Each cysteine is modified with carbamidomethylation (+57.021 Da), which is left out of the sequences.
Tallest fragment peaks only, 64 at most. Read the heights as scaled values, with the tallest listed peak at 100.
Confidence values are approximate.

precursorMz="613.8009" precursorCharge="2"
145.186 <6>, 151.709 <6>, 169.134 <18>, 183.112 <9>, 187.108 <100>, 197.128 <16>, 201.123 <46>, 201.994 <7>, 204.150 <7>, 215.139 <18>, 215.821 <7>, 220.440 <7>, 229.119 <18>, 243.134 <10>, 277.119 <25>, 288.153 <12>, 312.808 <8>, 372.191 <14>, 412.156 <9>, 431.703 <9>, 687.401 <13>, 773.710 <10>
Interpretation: ELFESSFVTPA - 75% / another sequence or form - 25%
Precursor neutral mass: 1225.587 Da
Assignments:
183.112,int(VT-H2O)
187.108,y2
201.123,int(VT)
215.139,a2
243.134,b2
277.119,int(FE)
288.153,y3
372.191,b3-H2O

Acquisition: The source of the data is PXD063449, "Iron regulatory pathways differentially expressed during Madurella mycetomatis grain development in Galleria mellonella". In terms of species, the sample is from Madurella mycetomatis. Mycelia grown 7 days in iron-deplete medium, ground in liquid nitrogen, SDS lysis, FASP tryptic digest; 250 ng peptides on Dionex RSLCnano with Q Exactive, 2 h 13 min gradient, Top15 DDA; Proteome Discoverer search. Sample details: strain: MM55; material: mycelia; treatment: iron limitation; time: 7 days; medium: iron-deplete yeast nitrogen base with glucose and glutamine, pH 6.5; extract: SDS lysate, FASP tryptic digest. Protease used: trypsin. Fragmentation: HCD; instrument: Q Exactive.